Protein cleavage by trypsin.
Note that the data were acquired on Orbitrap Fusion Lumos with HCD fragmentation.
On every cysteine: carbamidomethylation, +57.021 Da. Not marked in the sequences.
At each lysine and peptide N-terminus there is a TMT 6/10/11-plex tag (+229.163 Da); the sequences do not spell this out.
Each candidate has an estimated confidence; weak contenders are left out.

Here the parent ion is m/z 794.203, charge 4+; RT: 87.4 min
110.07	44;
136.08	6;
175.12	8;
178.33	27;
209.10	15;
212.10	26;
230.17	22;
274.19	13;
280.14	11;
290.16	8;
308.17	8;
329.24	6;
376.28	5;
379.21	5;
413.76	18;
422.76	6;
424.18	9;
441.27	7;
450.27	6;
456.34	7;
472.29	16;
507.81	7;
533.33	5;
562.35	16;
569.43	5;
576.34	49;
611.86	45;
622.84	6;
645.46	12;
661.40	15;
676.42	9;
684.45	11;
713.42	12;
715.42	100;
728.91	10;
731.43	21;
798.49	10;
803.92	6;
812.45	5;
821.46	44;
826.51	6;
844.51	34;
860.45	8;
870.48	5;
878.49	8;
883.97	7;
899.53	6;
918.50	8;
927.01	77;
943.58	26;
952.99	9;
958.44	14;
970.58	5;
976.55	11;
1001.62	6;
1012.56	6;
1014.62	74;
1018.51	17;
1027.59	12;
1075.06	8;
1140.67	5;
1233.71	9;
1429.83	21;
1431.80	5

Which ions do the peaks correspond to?
715.42 y10^2; 927.01 y14^2; 1014.62 b8; 576.34 b9^2; 611.86 b10^2; 110.07 imm. H; 821.46 y12^2; 844.51 b6; 943.58 b7; 212.10 int. PN; 230.17 tag ion; 1429.83 y10; 731.43 b5; 661.40 b11^2; 209.10 int. AH; 713.42 b5-H2O; 645.46 y3; 976.55 y15^2; 280.14 int. AHA; 424.18 int. PNPD; 1233.71 y8; 878.49 y13^2; 308.17 int. VAH; 175.12 y1; 918.50 y14-NH3^2; 1012.56 b18-H2O^2; 329.24 b1; 826.51 b6-H2O; 379.21 int. VAHA; 812.45 y12-H2O^2; 533.33 b3

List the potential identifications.
1. VFGPTIVAHAVPNPDPVTMLQDIKR (very strong, 99%)